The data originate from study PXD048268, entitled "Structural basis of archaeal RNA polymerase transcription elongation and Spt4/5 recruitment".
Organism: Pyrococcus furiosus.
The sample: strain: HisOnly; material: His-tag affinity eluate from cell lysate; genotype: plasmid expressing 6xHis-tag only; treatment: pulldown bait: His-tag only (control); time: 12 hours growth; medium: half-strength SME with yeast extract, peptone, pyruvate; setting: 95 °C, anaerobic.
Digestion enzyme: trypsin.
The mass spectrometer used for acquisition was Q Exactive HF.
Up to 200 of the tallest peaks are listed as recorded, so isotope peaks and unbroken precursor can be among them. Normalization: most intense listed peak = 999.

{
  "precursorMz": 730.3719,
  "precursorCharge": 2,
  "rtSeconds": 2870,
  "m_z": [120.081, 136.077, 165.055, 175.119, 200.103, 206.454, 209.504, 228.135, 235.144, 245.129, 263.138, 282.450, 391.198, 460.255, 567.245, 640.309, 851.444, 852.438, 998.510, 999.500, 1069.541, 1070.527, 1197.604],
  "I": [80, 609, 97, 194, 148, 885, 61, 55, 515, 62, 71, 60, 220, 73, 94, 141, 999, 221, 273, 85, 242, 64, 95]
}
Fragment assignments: 175.12: y_1, 460.26: y_4, 851.44: y_7, 998.51: y_8, 1069.54: y_9, 1197.60: y_10, 263.14: b_2, 391.20: b_3, 245.13: b_2-H2O, 235.14: a_2, 200.10: internal-QA, 228.14: internal-VQ, 120.08: imm(F), 136.08: imm(Y)
Suggested sequence: YVQAFPFFGVER
Estimated probability: 99%
Lower-ranked matches: none found
Modifications: none | Chemical formula: C72H98N16O17 | Theoretical neutral mass: 1458.7296 Da | Precursor mass error: -0.2 ppm | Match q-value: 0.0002 | Stretches of unproven order: Y1-V2, P6-F8, G9-E11